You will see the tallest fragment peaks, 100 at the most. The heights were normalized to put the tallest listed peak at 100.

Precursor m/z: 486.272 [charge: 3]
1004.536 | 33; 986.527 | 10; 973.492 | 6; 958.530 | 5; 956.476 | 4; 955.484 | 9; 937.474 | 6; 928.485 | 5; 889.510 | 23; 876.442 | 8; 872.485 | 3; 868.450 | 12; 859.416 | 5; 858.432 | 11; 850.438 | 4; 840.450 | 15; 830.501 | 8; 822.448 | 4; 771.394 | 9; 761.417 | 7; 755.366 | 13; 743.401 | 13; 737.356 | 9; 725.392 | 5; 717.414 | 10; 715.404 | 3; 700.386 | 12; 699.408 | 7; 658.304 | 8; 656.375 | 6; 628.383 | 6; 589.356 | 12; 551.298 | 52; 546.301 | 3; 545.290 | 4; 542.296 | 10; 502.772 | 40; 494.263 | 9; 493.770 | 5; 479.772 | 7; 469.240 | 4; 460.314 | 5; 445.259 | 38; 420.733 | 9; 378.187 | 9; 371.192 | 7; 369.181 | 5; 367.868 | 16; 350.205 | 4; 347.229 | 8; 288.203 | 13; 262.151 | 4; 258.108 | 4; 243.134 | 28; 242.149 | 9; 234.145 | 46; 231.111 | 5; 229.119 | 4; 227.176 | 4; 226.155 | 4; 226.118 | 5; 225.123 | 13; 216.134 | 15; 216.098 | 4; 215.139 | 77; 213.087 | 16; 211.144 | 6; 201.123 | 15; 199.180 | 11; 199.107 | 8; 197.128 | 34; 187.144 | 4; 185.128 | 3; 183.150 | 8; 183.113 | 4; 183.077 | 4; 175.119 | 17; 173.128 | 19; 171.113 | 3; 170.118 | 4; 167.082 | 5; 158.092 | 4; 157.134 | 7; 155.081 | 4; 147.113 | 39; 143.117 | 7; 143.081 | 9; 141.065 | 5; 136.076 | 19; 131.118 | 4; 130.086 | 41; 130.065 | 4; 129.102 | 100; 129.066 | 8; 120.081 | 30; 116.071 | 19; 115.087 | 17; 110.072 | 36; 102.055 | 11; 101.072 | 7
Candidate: ELLPN[Deamidated]GLRESISK - 99%
Modifications: deamidation on N5
Chemical formula: C63H109N17O22
Share of listed intensity explained: 48%
Taxon: Homo sapiens
Order taken from the database: E1-L2, G6-S10
Labelled peaks: 102.06 a1, 129.10 y1-H2O, 130.09 y1-NH3, 147.11 y1, 215.14 a2, 216.13 y2-H2O, 225.12 b2-H2O, 234.15 y2, 243.13 b2, 347.23 y3, 367.87 y10^3, 445.26 y8^2, 493.77 y9-H2O^2, 494.26 y9-NH3^2, 502.77 y9^2, 542.30 y10-H2O^2, 545.29 y5-H2O, 551.30 y10^2, 872.49 y8-NH3, 889.51 y8, 986.53 y9-H2O, 1004.54 y9

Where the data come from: Sample from Homo sapiens. Sample conditions: material: primary fibroblasts; treatment: untreated control; extract: cytoplasmic fraction; method: LC-MS/MS data-dependent, Q Exactive, label-free. Protein cleavage by trypsin. Method used for fragmentation: HCD.